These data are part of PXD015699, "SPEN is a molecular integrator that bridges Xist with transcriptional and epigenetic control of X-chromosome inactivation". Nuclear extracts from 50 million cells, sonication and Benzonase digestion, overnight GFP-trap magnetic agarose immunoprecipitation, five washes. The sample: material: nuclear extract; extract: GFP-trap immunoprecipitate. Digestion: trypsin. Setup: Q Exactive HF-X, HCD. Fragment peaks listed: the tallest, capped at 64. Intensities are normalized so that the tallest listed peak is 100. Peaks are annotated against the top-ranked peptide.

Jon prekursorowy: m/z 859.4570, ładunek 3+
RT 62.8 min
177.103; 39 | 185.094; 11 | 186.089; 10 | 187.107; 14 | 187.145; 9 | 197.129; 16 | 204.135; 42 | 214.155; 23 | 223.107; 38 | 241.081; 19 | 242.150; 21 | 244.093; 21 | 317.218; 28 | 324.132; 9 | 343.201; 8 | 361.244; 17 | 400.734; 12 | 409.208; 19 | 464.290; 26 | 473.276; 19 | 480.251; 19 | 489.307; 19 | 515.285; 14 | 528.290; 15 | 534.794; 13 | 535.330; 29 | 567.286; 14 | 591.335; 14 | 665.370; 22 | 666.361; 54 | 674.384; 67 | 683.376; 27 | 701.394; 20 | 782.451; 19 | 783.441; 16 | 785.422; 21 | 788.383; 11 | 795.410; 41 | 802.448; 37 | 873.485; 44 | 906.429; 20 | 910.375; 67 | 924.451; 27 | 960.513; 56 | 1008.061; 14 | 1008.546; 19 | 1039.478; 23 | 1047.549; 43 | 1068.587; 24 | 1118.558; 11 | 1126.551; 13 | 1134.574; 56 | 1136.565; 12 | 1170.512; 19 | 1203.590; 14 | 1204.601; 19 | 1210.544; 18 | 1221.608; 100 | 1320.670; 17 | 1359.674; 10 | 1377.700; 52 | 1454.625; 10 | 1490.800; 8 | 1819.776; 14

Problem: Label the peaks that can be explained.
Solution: 361.244 y3 +TLK; 489.307 y4 +Q; 674.384 y6 +GQ; 802.448 y7 +Q; 873.485 y8 +A; 960.513 y9 +S; 1047.549 y10 +S; 1134.574 y11 +S; 1221.608 y12 +S; 1320.670 y13 +V; 1377.700 y14 +G; 1490.800 y15 +L; 242.150 b2 +QL; 343.201 b3 +T; 515.285 b5 +TA; 701.394 b7 +SV; 785.422 y7-NH3; 1203.590 y12-H2O; 1204.601 y12-NH3; 1359.674 y14-H2O; 683.376 b7-H2O; 782.451 b8-H2O; 1068.587 b11-H2O; 214.155 a2; 186.089 int(QG); 187.107 int(SV)

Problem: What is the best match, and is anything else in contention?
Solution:
1. QLTTASVVQGTLGVSSSSAQGQQTLK: 0.99

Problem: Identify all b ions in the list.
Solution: b2, b3, b5 and b7.